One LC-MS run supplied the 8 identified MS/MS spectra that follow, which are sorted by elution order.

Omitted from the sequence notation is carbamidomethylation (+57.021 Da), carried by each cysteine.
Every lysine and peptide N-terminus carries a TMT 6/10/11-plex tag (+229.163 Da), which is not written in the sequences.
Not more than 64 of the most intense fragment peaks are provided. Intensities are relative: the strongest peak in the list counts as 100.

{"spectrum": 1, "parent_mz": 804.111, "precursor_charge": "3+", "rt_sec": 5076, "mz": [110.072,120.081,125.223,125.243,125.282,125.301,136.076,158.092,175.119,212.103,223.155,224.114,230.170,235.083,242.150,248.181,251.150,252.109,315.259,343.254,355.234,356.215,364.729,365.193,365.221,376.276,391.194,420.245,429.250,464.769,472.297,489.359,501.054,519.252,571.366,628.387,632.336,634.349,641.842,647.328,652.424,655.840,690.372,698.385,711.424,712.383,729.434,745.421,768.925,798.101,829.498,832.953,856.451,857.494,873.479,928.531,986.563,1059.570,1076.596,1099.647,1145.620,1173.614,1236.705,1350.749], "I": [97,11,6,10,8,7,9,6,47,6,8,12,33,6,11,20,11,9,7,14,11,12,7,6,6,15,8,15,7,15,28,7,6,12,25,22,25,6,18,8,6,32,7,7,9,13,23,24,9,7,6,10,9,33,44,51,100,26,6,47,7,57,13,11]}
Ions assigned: 175.119 (y1), 391.194 (y3), 519.252 (y4), 632.336 (y5), 745.421 (y6), 873.479 (y7), 986.563 (y8), 1099.647 (y9), 1236.705 (y10), 1350.749 (y11), 343.254 (b1), 472.297 (b2), 571.366 (b3), 628.387 (b4), 729.434 (b5), 857.494 (b6), 928.531 (b7), 1059.570 (b8), 1173.614 (b9), 655.840 (b10^2+), 712.383 (b11^2+), 768.925 (b12^2+), 832.953 (b13^2+), 158.092 (y1-NH3), 856.451 (y7-NH3), 711.424 (b5-H2O), 647.328 (b10-NH3^2+), 315.259 (a1), 829.498 (a6), 1145.620 (a9), 798.101 (prec-NH3^3+), 223.155 (int(HL-CO)), 224.114 (int(NH-CO)), 242.150 (int(LQ)), 251.150 (int(HL)), 252.109 (int(NH)), 355.234 (int(LLQ)), 365.193 (int(NHL)), 110.072 (H immonium), 230.170 (cleaved tag)
Best hit: LEVGTQAMNHLLQILQTDR selected as M+1
Confidence: almost certain
Modifications: only the fixed ones
Intensity explained: 81%
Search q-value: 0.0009
Protein match: General vesicular transport factor p115 (uso1, A0A8C5BA87)
Order not fixed by the main ion series: T17-D18

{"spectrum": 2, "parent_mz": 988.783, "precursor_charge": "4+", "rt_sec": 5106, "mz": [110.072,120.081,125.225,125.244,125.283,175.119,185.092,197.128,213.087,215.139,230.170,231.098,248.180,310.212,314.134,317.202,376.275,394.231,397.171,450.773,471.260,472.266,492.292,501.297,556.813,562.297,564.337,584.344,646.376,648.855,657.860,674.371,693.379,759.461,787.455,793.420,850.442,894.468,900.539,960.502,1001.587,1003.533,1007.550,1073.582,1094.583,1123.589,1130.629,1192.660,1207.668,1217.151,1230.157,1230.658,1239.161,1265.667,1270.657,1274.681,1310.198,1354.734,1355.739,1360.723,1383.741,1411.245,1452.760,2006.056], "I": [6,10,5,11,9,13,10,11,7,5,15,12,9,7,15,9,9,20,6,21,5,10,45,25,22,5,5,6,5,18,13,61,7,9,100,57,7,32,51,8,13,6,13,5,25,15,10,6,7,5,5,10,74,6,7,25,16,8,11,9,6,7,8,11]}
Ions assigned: 175.119 (y1), 793.420 (y7), 894.468 (y8), 1007.550 (y9), 1094.583 (y10), 1207.668 (y11), 1354.734 (y12), 2006.056 (y18), 1003.533 (y18^2+), 1239.161 (y22^2+), 1274.681 (y23^2+), 1310.198 (y24^2+), 1360.723 (y25^2+), 1411.245 (y26^2+), 317.202 (b1), 674.371 (b4), 787.455 (b5), 900.539 (b6), 1001.587 (b7), 1130.629 (b8), 1230.157 (y22-H2O^2+), 1230.658 (y22-NH3^2+), 1265.667 (y23-H2O^2+), 646.376 (a4), 759.461 (a5), 197.128 (int(IT-H2O)), 213.087 (int(TE-H2O)), 215.139 (int(IT)), 231.098 (int(TE)), 471.260 (int(PPYI)), 472.266 (int(PAFR)), 584.344 (int(PPYII)), 120.081 (F immonium), 230.170 (cleaved tag), 1355.739 (y12 iso1)
Best hit: SPPYIITETTAAPAFRPPTNLEFLSLTPTSVSFR selected as M+1
Confidence: almost certain
Modifications: only the fixed ones
Intensity explained: 67%
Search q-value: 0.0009
Protein match: Fibronectin (fn1b, A0A8C5B5P3)
Order not fixed by the main ion series: P2-Y4, P13-R16, P17-E22, P28-F33

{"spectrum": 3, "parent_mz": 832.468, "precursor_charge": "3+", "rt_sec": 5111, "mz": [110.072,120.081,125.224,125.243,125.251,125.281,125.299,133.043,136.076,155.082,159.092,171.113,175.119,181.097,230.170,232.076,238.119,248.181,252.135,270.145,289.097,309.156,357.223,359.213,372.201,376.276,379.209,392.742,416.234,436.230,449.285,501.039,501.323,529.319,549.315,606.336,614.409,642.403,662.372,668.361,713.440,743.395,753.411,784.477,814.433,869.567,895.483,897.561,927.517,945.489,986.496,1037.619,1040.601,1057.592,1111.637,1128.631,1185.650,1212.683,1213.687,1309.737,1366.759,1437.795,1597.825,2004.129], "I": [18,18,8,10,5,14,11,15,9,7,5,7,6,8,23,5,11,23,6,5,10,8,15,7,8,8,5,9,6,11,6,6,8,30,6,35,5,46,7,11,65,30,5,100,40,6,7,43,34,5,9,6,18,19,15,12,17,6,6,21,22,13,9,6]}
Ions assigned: 175.119 (y1), 379.209 (y3), 436.230 (y4), 549.315 (y5), 606.336 (y6), 743.395 (y7), 372.201 (y7^2+), 814.433 (y8), 927.517 (y9), 1040.601 (y10), 1111.637 (y11), 1212.683 (y12), 1309.737 (y13), 1366.759 (y14), 1437.795 (y15), 1597.825 (y16), 359.213 (b1), 416.234 (b2), 529.319 (b3), 642.403 (b4), 713.440 (b5), 784.477 (b6), 897.561 (b7), 1057.592 (b8), 1128.631 (b9), 1185.650 (b10), 501.323 (a3), 614.409 (a4), 869.567 (a7), 155.082 (int(GP)), 171.113 (int(GL)), 232.076 (int(CA)), 252.135 (int(PTA-H2O)), 270.145 (int(PTA)), 289.097 (int(CAG)), 110.072 (H immonium), 120.081 (F immonium), 133.043 (C(cam) immonium), 230.170 (cleaved tag), 1213.687 (y12 iso1)
Best hit: EGLIAAICAGPTALLAHGIGFGR selected as M+1
Confidence: almost certain
Modifications: only the fixed ones
Intensity explained: 78%
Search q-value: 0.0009
Protein match: protein deglycase (park7, A0ABZ3NPX0)
Order not fixed by the main ion series: F21-G22

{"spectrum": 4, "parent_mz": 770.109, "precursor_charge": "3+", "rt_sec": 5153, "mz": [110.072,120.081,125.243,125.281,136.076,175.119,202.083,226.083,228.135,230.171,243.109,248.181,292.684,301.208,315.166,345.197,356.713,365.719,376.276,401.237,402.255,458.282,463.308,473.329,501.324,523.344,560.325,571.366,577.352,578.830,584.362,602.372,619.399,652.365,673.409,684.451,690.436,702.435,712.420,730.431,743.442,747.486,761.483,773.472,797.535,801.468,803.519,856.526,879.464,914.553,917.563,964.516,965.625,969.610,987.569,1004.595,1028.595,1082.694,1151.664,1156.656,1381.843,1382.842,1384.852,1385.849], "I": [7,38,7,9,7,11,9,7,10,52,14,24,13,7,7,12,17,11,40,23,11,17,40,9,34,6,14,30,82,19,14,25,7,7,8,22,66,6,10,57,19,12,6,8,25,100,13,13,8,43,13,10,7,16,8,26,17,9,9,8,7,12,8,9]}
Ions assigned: 376.276 (y1), 463.308 (y2), 577.352 (y3), 690.436 (y4), 803.519 (y5), 917.563 (y6), 1004.595 (y7), 1151.664 (y8), 301.208 (b1), 402.255 (b2), 501.324 (b3), 602.372 (b4), 730.431 (b5), 801.468 (b6), 914.553 (b7), 1028.595 (b8), 1156.656 (b9), 560.325 (y3-NH3), 673.409 (y4-NH3), 987.569 (y7-NH3), 584.362 (b4-H2O), 712.420 (b5-H2O), 473.329 (a3), 702.435 (a5), 773.472 (a6), 202.083 (int(SN)), 228.135 (int(LN)), 243.109 (int(NQ)), 315.166 (int(SNL)), 120.081 (F immonium), 230.171 (cleaved tag)
Best hit: ATVTQALNQFSNLLNSK selected as M+1
Confidence: almost certain
Modifications: only the fixed ones
Intensity explained: 66%
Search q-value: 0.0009
Order not fixed by the main ion series: none

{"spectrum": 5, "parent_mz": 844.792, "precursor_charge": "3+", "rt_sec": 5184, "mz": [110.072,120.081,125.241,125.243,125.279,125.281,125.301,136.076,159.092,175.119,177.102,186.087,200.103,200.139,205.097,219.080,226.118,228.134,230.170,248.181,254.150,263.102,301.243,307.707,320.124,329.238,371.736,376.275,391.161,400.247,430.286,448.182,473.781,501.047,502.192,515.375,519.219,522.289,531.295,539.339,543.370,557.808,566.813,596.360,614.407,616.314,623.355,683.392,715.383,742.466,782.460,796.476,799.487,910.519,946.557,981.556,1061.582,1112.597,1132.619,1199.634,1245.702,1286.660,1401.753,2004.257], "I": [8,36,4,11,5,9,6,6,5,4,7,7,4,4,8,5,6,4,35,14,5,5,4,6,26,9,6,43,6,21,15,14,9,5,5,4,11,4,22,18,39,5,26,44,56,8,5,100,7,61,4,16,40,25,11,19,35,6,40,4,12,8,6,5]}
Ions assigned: 376.275 (y1), 539.339 (y2), 596.360 (y3), 683.392 (y4), 796.476 (y5), 910.519 (y6), 981.556 (y7), 1112.597 (y8), 1199.634 (y9), 1286.660 (y10), 329.238 (b1), 430.286 (b2), 543.370 (b3), 614.407 (b4), 742.466 (b5), 799.487 (b6), 946.557 (b7), 1061.582 (b8), 1132.619 (b9), 1245.702 (b10), 782.460 (b6-NH3), 1401.753 (b12-H2O), 301.243 (a1), 515.375 (a3), 177.102 (int(GF-CO)), 186.087 (int(QG)), 200.103 (int(AQ)), 200.139 (int(NI-CO)), 205.097 (int(GF)), 219.080 (int(SM)), 228.134 (int(NI)), 263.102 (int(FD)), 320.124 (int(GFD)), 391.161 (int(GFDA)), 448.182 (int(QGFD)), 120.081 (F immonium), 136.076 (Y immonium), 230.170 (cleaved tag)
Best hit: VTIAQGFDALSSMANISGYK selected as M+1
Confidence: almost certain
Modifications: only the fixed ones
Intensity explained: 78%
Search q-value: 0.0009
Order not fixed by the main ion series: none

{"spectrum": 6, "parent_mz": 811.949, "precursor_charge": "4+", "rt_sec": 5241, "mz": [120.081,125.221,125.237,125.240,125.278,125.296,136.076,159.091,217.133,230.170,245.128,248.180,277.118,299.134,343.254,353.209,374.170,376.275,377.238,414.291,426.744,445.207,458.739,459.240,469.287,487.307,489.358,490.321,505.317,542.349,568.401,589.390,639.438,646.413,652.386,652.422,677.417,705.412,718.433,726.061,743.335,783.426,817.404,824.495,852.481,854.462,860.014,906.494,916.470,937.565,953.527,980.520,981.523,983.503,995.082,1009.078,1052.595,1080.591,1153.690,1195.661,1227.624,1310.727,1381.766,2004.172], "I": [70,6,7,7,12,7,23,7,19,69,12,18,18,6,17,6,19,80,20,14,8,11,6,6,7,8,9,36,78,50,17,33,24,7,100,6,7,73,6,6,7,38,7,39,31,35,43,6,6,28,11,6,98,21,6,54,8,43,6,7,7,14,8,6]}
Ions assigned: 376.275 (y1), 505.317 (y2), 652.386 (y3), 783.426 (y4), 854.462 (y5), 983.503 (y6), 1227.624 (y8), 343.254 (b1), 414.291 (b2), 542.349 (b3), 705.412 (b4), 852.481 (b5), 981.523 (b6), 1080.591 (b7), 824.495 (b10^2+), 860.014 (b11^2+), 1009.078 (b14^2+), 1195.661 (b17^2+), 487.307 (y2-H2O), 677.417 (a4), 953.527 (a6), 1052.595 (a7), 217.133 (int(PF-CO)), 245.128 (int(PF)), 277.118 (int(FE)), 299.134 (int(PSN)), 374.170 (int(PFE)), 445.207 (int(PFEA)), 568.401 (int(PLK)), 639.438 (int(PLKA)), 120.081 (F immonium), 136.076 (Y immonium), 230.170 (cleaved tag)
Best hit: LAQYFEVPLKAPSNPFEAMFEK selected as M+1
Confidence: almost certain
Modifications: only the fixed ones
Intensity explained: 78%
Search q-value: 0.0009
Protein match: Glutathione S-transferase kappa (gstk1, A0A8C4ZDY6)
Order not fixed by the main ion series: P8-K10, P12-N14, P15-F16

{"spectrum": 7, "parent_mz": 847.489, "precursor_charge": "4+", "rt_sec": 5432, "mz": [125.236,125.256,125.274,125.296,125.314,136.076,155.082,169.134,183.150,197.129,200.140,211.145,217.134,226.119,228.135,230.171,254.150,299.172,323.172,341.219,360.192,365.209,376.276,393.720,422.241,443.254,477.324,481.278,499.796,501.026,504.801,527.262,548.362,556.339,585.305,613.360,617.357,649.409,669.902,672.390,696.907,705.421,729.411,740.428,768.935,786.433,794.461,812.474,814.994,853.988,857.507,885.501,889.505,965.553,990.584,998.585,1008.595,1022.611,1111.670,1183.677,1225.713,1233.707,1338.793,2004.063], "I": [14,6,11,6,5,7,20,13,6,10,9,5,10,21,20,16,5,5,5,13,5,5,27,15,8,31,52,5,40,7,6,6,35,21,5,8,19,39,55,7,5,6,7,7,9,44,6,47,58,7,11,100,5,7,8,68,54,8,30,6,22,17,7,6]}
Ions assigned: 376.276 (y1), 477.324 (y2), 548.362 (y3), 649.409 (y4), 812.474 (y5), 1008.595 (y7), 504.801 (y7^2+), 1233.707 (y10), 617.357 (y10^2+), 672.390 (b5), 729.411 (b6), 786.433 (b7), 885.501 (b8), 998.585 (b9), 1111.670 (b10), 1225.713 (b11), 1338.793 (b12), 794.461 (y5-H2O), 990.584 (y7-H2O), 857.507 (a8), 155.082 (int(GP)), 169.134 (int(PV-CO)), 197.129 (int(PV)), 200.140 (int(IN-CO)), 226.119 (int(PGA)), 228.135 (int(IN)), 299.172 (int(NIA)), 323.172 (int(PGAP)), 341.219 (int(IIN)), 360.192 (int(PVY)), 422.241 (int(PGAPV)), 585.305 (int(PGAPVY)), 136.076 (Y immonium), 230.171 (cleaved tag)
Best hit: LSGGQGGVIINIASLAGLGPFPGAPVYTATK selected as M+2
Confidence: almost certain
Modifications: only the fixed ones
Intensity explained: 66%
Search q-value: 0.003
Protein match: 15-hydroxyprostaglandin dehydrogenase [NAD(+)] (zgc:56585, A0A8C5BE38)
Order not fixed by the main ion series: L1-Q5, A13-F21, P22-A24, P25-V26

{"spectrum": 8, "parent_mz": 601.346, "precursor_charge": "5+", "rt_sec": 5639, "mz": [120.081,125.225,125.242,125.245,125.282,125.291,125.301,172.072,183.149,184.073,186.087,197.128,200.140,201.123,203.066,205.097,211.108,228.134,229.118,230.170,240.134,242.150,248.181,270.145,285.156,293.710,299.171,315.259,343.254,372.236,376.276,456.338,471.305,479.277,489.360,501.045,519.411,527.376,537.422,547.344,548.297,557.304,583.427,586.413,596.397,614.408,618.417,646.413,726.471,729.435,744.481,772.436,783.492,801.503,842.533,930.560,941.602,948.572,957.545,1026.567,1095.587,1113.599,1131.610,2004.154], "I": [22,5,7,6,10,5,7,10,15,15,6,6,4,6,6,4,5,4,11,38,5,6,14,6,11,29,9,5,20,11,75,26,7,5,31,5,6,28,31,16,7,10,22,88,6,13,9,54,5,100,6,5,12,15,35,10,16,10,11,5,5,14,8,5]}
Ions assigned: 376.276 (y1), 489.360 (y2), 586.413 (y3), 293.710 (y3^2+), 744.481 (y5), 801.503 (y6), 948.572 (y7), 343.254 (b1), 456.338 (b2), 527.376 (b3), 614.408 (b4), 729.435 (b5), 957.545 (b7), 1131.610 (b9), 726.471 (y5-H2O), 783.492 (y6-H2O), 930.560 (y7-H2O), 596.397 (b4-H2O), 1026.567 (b8-H2O), 1113.599 (b9-H2O), 315.259 (a1), 172.072 (int(GN)), 186.087 (int(AN)), 200.140 (int(NL-CO)), 201.123 (int(SL)), 203.066 (int(SD)), 205.097 (int(FG)), 228.134 (int(NL)), 229.118 (int(DL)), 242.150 (int(LQ)), 285.156 (int(GNL)), 299.171 (int(LAN)), 120.081 (F immonium), 230.170 (cleaved tag)
Best hit: LLASDLDSSLANLVGNLQFGGTPIK selected as M+1
Confidence: highly likely
Modifications: only the fixed ones
Intensity explained: 65%
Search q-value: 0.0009
Protein match: Si:ch211-200p22.4 (si:ch211-200p22.4, A0A8C5C397)
Order not fixed by the main ion series: L6-D7, L10-Q18, G21-T22

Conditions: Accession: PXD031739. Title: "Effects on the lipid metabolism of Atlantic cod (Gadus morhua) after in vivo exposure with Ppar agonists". Organism of origin: Gadus morhua. Liver lysed in urea, trypsin digested, TMT 10-plex labelled, high-pH reversed-phase fractionated into 8 fractions, 2-hour nano-LC gradient, Q Exactive HF. Digest: trypsin. Spectra were acquired by HCD fragmentation.